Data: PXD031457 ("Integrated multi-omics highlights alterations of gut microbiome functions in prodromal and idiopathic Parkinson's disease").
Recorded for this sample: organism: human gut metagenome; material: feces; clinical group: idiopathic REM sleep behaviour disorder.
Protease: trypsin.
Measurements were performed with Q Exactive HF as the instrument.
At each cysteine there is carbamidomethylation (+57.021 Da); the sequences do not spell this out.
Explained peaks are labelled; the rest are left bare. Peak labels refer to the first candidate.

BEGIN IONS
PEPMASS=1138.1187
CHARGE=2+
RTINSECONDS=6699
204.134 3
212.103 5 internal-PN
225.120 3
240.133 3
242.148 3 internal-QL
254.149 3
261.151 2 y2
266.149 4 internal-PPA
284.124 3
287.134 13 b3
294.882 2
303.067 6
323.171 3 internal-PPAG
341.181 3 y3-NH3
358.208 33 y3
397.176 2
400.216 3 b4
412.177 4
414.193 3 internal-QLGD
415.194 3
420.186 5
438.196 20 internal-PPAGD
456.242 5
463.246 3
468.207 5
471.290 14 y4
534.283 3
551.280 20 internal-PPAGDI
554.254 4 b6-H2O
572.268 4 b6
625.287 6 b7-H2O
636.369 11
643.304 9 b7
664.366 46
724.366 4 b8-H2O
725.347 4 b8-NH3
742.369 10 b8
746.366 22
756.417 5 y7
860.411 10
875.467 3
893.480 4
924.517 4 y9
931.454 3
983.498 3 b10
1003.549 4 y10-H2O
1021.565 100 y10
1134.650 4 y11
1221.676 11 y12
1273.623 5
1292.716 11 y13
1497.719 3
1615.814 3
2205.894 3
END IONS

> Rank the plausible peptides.
SAQLGDAVQLASLPPAGDILPNK
Est. probability: 0.99

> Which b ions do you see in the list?
b3, b4, b6, b7, b8 and b10.

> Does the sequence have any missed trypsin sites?
Missed sites: 0.

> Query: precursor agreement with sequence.
The error is +0.4 ppm relative to the theoretical m/z of 1138.1183.

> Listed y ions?
y2, y3, y4, y7, y9, y10, y11, y12 and y13.